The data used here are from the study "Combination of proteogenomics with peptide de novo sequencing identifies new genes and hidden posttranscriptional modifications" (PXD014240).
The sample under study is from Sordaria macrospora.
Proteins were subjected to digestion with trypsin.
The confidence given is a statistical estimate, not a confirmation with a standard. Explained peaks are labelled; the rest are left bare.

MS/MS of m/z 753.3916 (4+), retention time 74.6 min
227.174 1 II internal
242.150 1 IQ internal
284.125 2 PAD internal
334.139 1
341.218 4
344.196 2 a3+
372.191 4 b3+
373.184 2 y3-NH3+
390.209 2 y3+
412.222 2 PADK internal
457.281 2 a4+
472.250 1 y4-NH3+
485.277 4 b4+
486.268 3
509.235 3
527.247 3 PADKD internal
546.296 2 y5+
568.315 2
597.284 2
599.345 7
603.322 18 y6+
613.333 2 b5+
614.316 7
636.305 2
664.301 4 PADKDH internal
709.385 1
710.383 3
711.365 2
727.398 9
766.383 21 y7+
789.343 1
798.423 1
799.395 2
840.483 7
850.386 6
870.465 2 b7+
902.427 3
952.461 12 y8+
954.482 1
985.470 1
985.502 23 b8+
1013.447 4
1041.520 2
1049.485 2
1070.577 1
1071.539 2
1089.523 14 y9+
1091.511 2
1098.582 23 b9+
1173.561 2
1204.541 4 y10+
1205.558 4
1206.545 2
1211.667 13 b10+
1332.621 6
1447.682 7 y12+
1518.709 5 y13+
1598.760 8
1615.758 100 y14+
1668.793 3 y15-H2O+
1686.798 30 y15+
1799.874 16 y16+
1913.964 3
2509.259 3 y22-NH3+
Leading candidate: [Gln->pyro-Glu]-QFIIQKEDLLLAPADKDHWYGGVQSR, 99%
Chemical formula: C138H208N36O40 | Monoisotopic mass: 3009.5349 Da | Precursor mass error: +0.8 ppm | Matched intensity: 76% | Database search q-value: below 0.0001 | Source protein: Peptidase A1 domain-containing protein (SMACR_07843, A0A8S8ZLD4) | Protein positions: 388-413 | Protein's organism: Sordaria macrospora | Measured neutral mass: 3009.537 Da